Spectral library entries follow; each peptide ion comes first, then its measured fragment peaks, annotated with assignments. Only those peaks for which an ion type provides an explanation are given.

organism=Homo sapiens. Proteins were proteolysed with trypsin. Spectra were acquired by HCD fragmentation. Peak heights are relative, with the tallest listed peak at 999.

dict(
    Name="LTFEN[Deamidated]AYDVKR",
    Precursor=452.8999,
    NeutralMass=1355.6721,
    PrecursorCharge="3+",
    mz_values=np.array([120.081, 136.076, 159.078, 175.120, 187.072, 187.145, 197.129, 201.646, 215.140, 217.083, 221.129, 227.067, 231.114, 245.078, 249.124, 259.108, 277.119, 286.187, 303.214, 316.115, 340.691, 350.137, 376.210, 378.167, 392.147, 402.284, 433.724, 463.184, 489.240, 498.246, 500.284, 517.311, 571.778, 622.305, 680.375, 751.413, 848.426, 849.413, 866.439, 977.474, 995.482]),
    intensity_values=np.array([878, 194, 20, 295, 20, 489, 54, 77, 250, 61, 692, 21, 111, 61, 600, 45, 223, 21, 140, 22, 81, 47, 103, 35, 181, 309, 177, 21, 274, 201, 22, 409, 338, 117, 454, 472, 42, 51, 999, 87, 604]),
    ann=["immonium F", "immonium Y", "N[Deamidated]A-CO internal", "y1", "N[Deamidated]A internal", "a2", "b2-H2O", "y3++", "b2", "EN[Deamidated]-CO internal", "TF-CO internal", "EN[Deamidated]-H2O internal", "TF-H2O internal", "EN[Deamidated] internal", "TF internal", "FE-H2O internal", "FE internal", "y2-NH3", "y2", "EN[Deamidated]A internal", "y5++", "N[Deamidated]AY internal", "y6++", "TFE internal", "FEN[Deamidated] internal", "y3", "y7++", "FEN[Deamidated]A internal", "y8-H2O++", "y8++", "y4-NH3", "y4", "y9++", "y10++", "y5", "y6", "y7-H2O", "y7-NH3", "y7", "y8-H2O", "y8"]
)
Reliability: almost certain, 99%

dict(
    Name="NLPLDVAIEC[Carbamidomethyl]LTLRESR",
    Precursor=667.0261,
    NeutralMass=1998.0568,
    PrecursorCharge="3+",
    mz_values=np.array([102.056, 112.087, 175.119, 183.149, 200.139, 211.144, 228.134, 262.151, 286.141, 325.188, 326.171, 391.195, 425.240, 496.277, 517.775, 582.296, 591.316, 609.364, 638.837, 674.356, 723.889, 744.404, 772.395, 772.895, 781.403, 837.943, 877.470, 877.962, 886.471, 1017.506, 1034.542, 1146.553, 1259.636, 1330.667]),
    intensity_values=np.array([19, 18, 59, 259, 707, 102, 111, 189, 23, 23, 227, 11, 48, 44, 62, 34, 81, 11, 99, 255, 298, 18, 11, 23, 503, 283, 34, 49, 999, 29, 22, 34, 24, 31]),
    ann=["immonium E", "immonium R-NH3", "y1", "LP-CO internal", "a2", "LP internal", "b2", "y2", "DVA internal", "b3", "PLD internal", "y3", "PLDV internal", "PLDVA internal", "y8++", "y9++", "y15+++", "PLDVAI internal", "y10++", "y11++", "y12++", "y6-NH3", "y13-H2O++", "y13-NH3++", "y13++", "y14++", "y15-H2O++", "y15-NH3++", "y15++", "y8-NH3", "y8", "y9-NH3", "y10-NH3", "y11-NH3"]
)
Reliability: almost certain, 99%

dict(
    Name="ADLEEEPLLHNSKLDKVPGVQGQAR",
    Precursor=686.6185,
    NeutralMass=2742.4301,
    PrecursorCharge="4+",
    mz_values=np.array([159.080, 187.076, 211.146, 215.140, 231.099, 241.084, 243.135, 254.151, 259.094, 272.166, 300.157, 372.176, 388.139, 401.204, 406.724, 411.189, 429.200, 431.239, 456.255, 501.223, 520.308, 558.246, 559.301, 575.336, 578.655, 616.351, 634.365, 640.104, 640.351, 640.601, 658.371, 715.388, 729.408, 741.923, 772.424, 790.437, 795.419, 798.939, 799.442, 812.441, 815.440, 853.131, 867.477, 891.469, 911.511, 924.020, 1029.093, 1039.607]),
    intensity_values=np.array([46, 93, 38, 85, 25, 54, 124, 51, 63, 21, 104, 31, 18, 27, 527, 22, 51, 67, 29, 16, 33, 15, 80, 17, 28, 24, 18, 34, 57, 47, 32, 87, 61, 17, 179, 19, 30, 70, 78, 999, 157, 43, 92, 18, 85, 52, 89, 23]),
    ann=["a2", "b2", "PL internal", "LE-CO internal", "EE-CO internal", "EE-H2O internal", "LE internal", "VPG internal", "EE internal", "a3", "b3", "LEE internal", "EEE internal", "a4", "y8++", "b4-H2O", "b4", "y4", "y9++", "LEEE internal", "y10++", "b5", "y5", "PLLHN internal", "y16+++", "y17+++", "y12++", "y23++++", "y23++++ 13C", "y23++++ 13C2", "y6", "y7", "y20+++", "y14++", "y21+++", "y15-NH3++", "b14++", "y15++", "y15++ 13C", "y8", "y22+++", "y23+++", "y16++", "y24+++", "y9", "y17++", "y19++", "y10"]
)
Reliability: almost certain, 99%